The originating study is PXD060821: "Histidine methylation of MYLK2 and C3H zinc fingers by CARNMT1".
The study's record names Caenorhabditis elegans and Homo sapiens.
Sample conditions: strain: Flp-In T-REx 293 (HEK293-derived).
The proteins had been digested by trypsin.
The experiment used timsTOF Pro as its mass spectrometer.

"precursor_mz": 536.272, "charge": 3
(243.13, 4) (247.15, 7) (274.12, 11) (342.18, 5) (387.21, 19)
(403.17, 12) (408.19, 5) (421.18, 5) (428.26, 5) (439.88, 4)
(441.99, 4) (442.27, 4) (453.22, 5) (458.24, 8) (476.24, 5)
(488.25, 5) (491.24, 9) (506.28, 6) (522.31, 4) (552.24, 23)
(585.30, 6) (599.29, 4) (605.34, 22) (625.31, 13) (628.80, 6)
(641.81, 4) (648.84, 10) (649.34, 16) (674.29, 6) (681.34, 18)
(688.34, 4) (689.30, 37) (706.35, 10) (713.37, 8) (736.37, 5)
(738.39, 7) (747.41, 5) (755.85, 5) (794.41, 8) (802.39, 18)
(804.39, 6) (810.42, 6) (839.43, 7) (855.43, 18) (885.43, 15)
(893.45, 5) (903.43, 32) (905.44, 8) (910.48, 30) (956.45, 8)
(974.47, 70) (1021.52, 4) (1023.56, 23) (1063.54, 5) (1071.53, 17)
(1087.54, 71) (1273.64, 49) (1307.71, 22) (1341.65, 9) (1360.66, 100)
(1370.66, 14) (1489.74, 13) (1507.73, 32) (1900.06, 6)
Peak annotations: b2 at 247.15, int(FSW-H2O) at 403.17, y3 at 408.19, int(FSW) at 421.18, y5-CH4SO at 488.25, y5 at 552.24, y6-CH4SO at 625.31, y11-NH3^2 at 628.80, y6 at 689.30, y7-CH4SO at 738.39, y7 at 802.39, y8-H2O at 885.43, y8 at 903.43, y9-CH4SO at 910.48, y9-H2O at 956.45, y9 at 974.47, y10-CH4SO at 1023.56, y10 at 1087.54, y11 at 1273.64, y12 at 1360.66, y13-H2O at 1489.74, y13 at 1507.73
Candidates:
* VFSWLATLHGSNM(ox)K 99%
Chemical formula: C73H111N19O20S
Bond coverage: 10 of 13
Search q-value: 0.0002
Protein match: Cytochrome c oxidase subunit 1 (MT-CO1, P00395)
Protein's organism: Homo sapiens
Order not shown by the fragments: G10-S11, N12-K14